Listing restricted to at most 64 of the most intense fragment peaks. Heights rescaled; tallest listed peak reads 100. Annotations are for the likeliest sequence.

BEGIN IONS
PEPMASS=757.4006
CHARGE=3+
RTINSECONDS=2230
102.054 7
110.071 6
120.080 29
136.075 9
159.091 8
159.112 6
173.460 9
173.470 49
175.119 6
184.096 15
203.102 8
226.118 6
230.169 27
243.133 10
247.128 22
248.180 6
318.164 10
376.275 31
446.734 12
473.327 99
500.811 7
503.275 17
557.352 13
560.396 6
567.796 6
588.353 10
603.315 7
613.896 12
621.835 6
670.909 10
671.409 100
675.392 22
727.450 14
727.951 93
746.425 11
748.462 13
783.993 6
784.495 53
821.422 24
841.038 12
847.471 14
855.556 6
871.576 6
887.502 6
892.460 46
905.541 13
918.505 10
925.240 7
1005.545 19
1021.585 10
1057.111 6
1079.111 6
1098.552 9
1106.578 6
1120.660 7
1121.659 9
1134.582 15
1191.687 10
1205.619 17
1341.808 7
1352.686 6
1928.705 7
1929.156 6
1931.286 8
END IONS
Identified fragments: 102.05 -> immonium E; 120.08 -> immonium F; 230.17 -> intact tag; 376.28 -> y1; 473.33 -> y2; 588.35 -> y3; 675.39 -> y4; 746.43 -> y5; 821.42 -> b5; 847.47 -> y6; 892.46 -> b6; 918.51 -> y7; 1005.55 -> b7; 1134.58 -> b8; 1205.62 -> b9; 1352.69 -> b10
Potential peptides:
1. [TMT6plex]-FSLEDALQ[Deamidated]AFATASDPK[TMT6plex] (0.99)
Theoretical neutral mass: 2269.1884 Da | Precursor mass error: -3.7 ppm | Matched intensity: 36% | Bond coverage: 12 of 16 | From protein: L-arabinitol 4-dehydrogenase (CTHT_0058340, G0SCT3) | Protein positions: 353-369 | Organism: Chaetomium thermophilum | Precursor neutral mass: 2269.180 Da | Stretches of unproven order: F1-D5

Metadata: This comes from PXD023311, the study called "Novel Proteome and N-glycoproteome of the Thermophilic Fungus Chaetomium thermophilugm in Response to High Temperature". Sample origin: Thermochaetoides thermophila. Conditions of this sample: strain: CGMCC 3.17990; material: mycelium; medium: CCM medium; time: 3 days growth; temperature: 30, 50 and 55 °C mixed in one TMT set; fraction: 4. Protease: trypsin. Instrument: Q Exactive Plus; fragmentation: HCD.